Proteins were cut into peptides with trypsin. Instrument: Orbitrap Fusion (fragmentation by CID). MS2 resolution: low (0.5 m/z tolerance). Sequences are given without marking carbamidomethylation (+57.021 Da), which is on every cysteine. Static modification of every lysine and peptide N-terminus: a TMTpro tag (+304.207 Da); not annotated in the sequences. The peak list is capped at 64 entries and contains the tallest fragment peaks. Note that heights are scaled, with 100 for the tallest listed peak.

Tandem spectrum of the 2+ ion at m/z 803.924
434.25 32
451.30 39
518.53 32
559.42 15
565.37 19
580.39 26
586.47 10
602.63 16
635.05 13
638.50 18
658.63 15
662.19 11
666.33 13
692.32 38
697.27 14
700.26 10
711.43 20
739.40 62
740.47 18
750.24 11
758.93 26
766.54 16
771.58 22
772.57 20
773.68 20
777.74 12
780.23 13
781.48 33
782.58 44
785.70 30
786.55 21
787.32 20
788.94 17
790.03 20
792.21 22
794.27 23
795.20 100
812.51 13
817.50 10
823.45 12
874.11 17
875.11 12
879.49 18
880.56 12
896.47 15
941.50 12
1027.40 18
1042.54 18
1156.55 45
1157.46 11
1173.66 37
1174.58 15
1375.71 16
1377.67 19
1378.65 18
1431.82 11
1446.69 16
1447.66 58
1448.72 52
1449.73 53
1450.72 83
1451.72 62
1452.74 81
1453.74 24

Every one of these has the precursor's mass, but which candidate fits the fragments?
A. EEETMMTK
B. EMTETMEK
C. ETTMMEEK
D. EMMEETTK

B, which is EMTETMEK.

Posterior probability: 99%
Marked peaks: 451.30 y1, 580.39 y2, 711.43 y3, 812.51 y4, 941.50 y5, 1042.54 y6, 1173.66 y7, 434.25 b1, 565.37 b2, 666.33 b3, 896.47 b5, 1027.40 b6, 1156.55 b7, 638.50 a3, 795.20 precursor-H2O 2+, 1157.46 b7 M+1, 1174.58 y7 M+1